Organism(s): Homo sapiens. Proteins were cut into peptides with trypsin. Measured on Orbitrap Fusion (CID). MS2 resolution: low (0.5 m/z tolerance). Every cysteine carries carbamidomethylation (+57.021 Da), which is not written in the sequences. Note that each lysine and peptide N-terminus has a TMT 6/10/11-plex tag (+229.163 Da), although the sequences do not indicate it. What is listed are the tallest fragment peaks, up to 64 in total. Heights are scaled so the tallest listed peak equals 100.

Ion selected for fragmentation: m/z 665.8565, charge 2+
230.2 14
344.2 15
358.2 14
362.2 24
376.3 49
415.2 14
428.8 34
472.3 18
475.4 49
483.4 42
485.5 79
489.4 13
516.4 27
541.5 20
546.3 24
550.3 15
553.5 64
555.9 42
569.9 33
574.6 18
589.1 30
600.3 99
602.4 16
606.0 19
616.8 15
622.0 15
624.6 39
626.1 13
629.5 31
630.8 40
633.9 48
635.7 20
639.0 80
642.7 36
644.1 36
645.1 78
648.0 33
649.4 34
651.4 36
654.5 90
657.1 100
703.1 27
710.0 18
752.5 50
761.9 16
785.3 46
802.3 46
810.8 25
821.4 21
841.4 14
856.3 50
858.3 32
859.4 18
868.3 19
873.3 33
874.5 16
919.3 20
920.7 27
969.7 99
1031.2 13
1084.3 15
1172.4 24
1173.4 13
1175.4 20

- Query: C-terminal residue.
  The residue is leucine or isoleucine (L/I).

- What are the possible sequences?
  LEQGQAIDDL, probability 99%

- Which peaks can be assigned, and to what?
  - y3, 362.2
- b2, 472.3
- y4, 475.4
- y5, 546.3
- b3, 600.3
- p-H2O++, 657.1
- b5, 785.3
- y8-H2O, 841.4
- b6, 856.3